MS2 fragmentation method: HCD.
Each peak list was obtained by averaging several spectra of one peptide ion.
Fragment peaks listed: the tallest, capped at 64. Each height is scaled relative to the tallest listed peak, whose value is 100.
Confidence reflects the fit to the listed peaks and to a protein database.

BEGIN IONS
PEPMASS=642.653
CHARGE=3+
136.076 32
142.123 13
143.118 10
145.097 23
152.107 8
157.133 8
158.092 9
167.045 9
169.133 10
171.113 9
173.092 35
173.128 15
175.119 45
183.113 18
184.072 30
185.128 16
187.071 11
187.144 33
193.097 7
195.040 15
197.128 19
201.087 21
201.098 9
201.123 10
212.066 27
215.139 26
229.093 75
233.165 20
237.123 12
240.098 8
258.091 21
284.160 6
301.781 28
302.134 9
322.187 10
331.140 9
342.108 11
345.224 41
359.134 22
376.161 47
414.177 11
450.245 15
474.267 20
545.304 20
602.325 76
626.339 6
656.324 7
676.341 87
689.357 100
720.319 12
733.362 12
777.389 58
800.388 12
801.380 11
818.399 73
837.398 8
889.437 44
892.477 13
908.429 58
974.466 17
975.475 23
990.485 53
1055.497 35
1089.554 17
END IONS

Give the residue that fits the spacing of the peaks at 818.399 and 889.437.
The difference is 71.038, which corresponds to alanine (A), residue mass 71.037.

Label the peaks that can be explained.
y1 +R at 175.12; y3 +GL at 345.22; y4 +E at 474.27; y5 +A at 545.30; y6 +G at 602.33; y7 +S at 689.36; y8 +E at 818.40; y9 +A at 889.44; y10 +T at 990.49; y11 +V at 1089.55; b2 +LT at 215.14; b8 at 837.40; y1-NH3 at 158.09; y8-H2O at 800.39; y8-NH3 at 801.38; b2-H2O at 197.13; b3-H2O at 284.16; b7-H2O at 720.32; a2 at 187.14; internal GL-CO at 143.12; internal TA-CO at 145.10; internal GL at 171.11; internal TA at 173.09; internal VT-CO at 173.13; internal VT-H2O at 183.11; internal EG at 187.07; internal AE at 201.09; internal VT at 201.12; internal TAE at 302.13; imm. Y at 136.08

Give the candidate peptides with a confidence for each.
LTSEGYSVVTAESGAEGLR, 0.99